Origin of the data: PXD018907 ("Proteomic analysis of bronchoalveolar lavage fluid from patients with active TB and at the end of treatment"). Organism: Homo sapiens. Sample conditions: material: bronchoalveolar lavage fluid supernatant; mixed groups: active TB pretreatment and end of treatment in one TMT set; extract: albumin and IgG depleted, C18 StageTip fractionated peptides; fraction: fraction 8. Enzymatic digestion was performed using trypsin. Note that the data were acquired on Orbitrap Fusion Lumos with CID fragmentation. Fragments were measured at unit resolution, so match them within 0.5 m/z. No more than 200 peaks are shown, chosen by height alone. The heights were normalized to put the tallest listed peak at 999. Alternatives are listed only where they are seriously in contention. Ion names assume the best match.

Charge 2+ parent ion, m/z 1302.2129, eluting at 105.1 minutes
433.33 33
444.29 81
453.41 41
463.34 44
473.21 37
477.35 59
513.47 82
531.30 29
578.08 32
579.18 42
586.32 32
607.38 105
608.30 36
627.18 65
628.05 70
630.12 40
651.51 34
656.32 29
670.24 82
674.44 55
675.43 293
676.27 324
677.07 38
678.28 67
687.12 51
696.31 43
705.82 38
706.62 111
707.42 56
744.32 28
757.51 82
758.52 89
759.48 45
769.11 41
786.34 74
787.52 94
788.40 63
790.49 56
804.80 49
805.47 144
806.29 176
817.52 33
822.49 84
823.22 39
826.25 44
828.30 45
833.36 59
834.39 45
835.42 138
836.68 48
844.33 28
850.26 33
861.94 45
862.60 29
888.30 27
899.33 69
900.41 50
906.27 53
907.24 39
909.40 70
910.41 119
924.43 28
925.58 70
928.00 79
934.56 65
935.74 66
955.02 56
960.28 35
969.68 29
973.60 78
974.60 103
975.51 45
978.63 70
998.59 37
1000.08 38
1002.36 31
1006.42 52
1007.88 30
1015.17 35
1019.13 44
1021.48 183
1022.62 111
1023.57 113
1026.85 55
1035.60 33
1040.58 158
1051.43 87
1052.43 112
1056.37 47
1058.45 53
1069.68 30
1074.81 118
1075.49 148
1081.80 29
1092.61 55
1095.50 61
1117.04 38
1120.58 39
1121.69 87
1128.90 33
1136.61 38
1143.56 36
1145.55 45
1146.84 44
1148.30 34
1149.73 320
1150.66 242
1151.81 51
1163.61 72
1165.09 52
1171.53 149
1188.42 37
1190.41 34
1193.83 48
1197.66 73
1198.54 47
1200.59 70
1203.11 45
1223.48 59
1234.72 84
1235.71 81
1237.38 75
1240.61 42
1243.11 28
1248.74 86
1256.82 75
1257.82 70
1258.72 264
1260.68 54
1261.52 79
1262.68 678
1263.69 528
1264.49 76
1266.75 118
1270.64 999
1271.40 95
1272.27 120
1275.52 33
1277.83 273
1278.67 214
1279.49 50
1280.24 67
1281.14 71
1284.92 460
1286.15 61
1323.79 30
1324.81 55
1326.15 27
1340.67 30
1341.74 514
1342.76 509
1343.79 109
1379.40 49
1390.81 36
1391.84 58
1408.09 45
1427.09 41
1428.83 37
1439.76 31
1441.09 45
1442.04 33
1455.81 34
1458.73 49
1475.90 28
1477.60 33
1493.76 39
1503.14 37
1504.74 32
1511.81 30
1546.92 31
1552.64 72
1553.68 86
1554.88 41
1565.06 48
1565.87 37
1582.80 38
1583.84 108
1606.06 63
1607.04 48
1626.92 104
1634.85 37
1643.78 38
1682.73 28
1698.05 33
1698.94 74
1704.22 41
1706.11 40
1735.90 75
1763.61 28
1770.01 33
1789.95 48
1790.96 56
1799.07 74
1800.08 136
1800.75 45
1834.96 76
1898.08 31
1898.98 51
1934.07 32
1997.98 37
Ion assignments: 998.59 (y6), 1145.55 (y7), 1341.74 (y9), 1582.80 (y11), 1898.08 (y14), 444.29 (b2), 607.38 (b3), 805.47 (b5), 1021.48 (b7), 1149.73 (b8), 1262.68 (b9), 1458.73 (b11), 787.52 (b5-H2O), 1234.72 (a9), 608.30 (b3 iso1), 1022.62 (b7 iso1), 1150.66 (b8 iso1), 1263.69 (b9 iso1), 1342.76 (y9 iso1)
Best hit: [TMT6plex]-DVYVVTDQIPVFVTM[Oxidation]FQK[TMT6plex]
Confidence: 99%
Alternatives: none found
Modified residues: a TMT 6/10/11-plex tag on the N-terminus, oxidation on M15 and a TMT 6/10/11-plex tag on K18
Calculated monoisotopic mass: 2602.4122 Da
Share of listed intensity explained: 23%
Cleavages seen: 9 of 17
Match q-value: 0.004
Precursor neutral mass: 2602.411 Da